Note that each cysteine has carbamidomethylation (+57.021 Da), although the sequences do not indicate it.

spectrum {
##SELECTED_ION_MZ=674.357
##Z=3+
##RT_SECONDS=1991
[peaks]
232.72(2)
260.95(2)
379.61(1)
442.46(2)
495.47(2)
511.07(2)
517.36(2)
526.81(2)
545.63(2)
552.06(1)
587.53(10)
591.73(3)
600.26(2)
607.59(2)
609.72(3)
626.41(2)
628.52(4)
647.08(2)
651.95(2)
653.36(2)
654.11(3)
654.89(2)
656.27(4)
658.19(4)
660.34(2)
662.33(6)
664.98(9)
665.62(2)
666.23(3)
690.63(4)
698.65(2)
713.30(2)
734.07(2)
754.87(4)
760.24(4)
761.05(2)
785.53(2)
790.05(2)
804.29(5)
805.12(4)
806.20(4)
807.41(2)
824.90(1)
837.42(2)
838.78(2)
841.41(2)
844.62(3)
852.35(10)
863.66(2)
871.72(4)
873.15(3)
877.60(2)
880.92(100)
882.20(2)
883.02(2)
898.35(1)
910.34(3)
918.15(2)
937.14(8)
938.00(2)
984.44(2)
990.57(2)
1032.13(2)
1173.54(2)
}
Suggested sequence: FIGPSSTIIDLM[+15.9949]GNKANAR
Conf.: high, 99%
Modified residues: oxidation on M12
Cleavages seen: 3 of 18
Species: Trichococcus patagoniensis
Observed mass: 2020.049 Da
Order not shown by the fragments: F1-I2, P4-I8, I9-R19
Fragment matches: 609.72 = y11++; 852.35 = y16++; 880.92 = y17++; 587.53 = y17+++; 656.27 = y6-NH3

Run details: The sample originates from Trichococcus patagoniensis. Sample details: strain: DSM 18806T; material: cells; treatment: growth at 0 °C; extract: French press lysate, in-gel tryptic digest; fraction: gel slice b. The proteins were cleaved with trypsin. How were the spectra acquired? On LTQ Orbitrap, using CID. Fragments were measured at unit resolution, so match them within 0.5 m/z.